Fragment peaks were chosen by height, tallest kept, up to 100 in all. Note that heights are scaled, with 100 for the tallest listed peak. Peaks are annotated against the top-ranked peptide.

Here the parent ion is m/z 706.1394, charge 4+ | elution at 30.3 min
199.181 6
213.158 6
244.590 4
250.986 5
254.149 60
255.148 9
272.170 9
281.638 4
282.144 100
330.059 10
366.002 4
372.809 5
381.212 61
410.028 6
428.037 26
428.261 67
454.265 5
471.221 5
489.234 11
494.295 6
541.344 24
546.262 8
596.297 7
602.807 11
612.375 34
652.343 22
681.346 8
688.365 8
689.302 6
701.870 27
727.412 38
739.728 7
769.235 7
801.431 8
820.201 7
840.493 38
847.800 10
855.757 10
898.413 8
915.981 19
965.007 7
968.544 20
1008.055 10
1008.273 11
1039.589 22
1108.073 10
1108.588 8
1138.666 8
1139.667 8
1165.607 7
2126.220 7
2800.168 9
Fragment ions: 213.158 (VL internal); 254.149 (a3); 255.148 (y2-17); 272.170 (y2); 282.144 (b3); 381.212 (b4); 428.261 (y4); 494.295 (b5); 541.344 (y5); 612.375 (y6); 701.870 (parent-17^4); 727.412 (y7); 840.493 (y8); 968.544 (y9); 1039.589 (y10); 1108.073 (y21^2); 1138.666 (y11); 1139.667 (y11 13C)
Interpretation: [+27.9949]-GPVVLISNSPRPSHDVVAQLDALGVPR
Confidence: good, 85%
Formula: C124H205N37O38
Monoisotopic mass: 2820.5246 Da
Explained intensity: 65%
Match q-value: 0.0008
Source protein: HAD superfamily sugar phosphatase (CCNA_00742, A0A0H3C7P2)
Species: Caulobacter vibrioides
Observed mass: 2820.528 Da
Order not fixed by the main ion series: G1-V3, S7-V16, G24-V25, P26-R27

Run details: The sample material stems from Caulobacter vibrioides NA1000. Experimental condition: strain: NA1000; material: cells; genotype: wild type; time: exponential phase; medium: PYE; extract: SCX fraction, IMAC phosphopeptide enrichment. Enzyme used for proteolysis: trypsin. The instrument was Q Exactive, and the fragmentation method was HCD.